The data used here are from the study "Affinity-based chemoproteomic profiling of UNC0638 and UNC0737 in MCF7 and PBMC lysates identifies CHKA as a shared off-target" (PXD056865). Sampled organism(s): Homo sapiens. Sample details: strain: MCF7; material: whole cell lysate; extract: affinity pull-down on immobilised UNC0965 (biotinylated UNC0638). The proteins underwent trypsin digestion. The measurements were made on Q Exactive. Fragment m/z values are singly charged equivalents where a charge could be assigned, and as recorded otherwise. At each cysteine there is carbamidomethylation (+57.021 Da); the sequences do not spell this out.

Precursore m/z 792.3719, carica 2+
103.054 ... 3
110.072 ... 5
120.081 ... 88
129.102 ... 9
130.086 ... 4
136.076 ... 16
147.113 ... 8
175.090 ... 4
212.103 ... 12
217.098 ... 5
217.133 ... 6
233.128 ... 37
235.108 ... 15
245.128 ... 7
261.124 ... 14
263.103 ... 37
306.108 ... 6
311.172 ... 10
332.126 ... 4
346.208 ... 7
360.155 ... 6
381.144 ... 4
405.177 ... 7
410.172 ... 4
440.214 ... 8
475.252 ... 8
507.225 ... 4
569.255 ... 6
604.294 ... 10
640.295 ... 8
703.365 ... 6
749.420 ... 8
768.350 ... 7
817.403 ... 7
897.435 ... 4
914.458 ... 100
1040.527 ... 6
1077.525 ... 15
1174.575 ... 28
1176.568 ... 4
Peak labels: {"immonium F": 120.081, "y1-H2O": 129.102, "y1-NH3": 130.086, "immonium Y": 136.076, "y1": 147.113, "int. PN": 212.103, "int. FP-CO": 217.133, "int. PY-CO": 233.128, "a2": 235.108, "int. FP": 245.128, "int. PY": 261.124, "b2": 263.103, "int. PNV": 311.172, "y3": 346.208, "int. DFP": 360.155, "b3": 410.172, "int. PNVE": 440.214, "y4": 475.252, "b4": 507.225, "int. PNVEE": 569.255, "y5": 604.294, "int. PNVEEA": 640.295, "y6": 703.365, "y7": 817.403, "y8-NH3": 897.435, "y8": 914.458, "y9": 1077.525, "y10": 1174.575}
Best match: FDFPYPNVEEAQK (high)
Modified residues: none | Molecular formula: C74H102N16O23 | Precursor mass error: -0.7 ppm | Bond coverage: 10 of 12 | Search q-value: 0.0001 | Protein: Coiled-coil and C2 domain-containing protein 1A (CC2D1A, Q6P1N0) | Location: 684-696 | Residues the ladder does not order: F1-D2, A11-Q12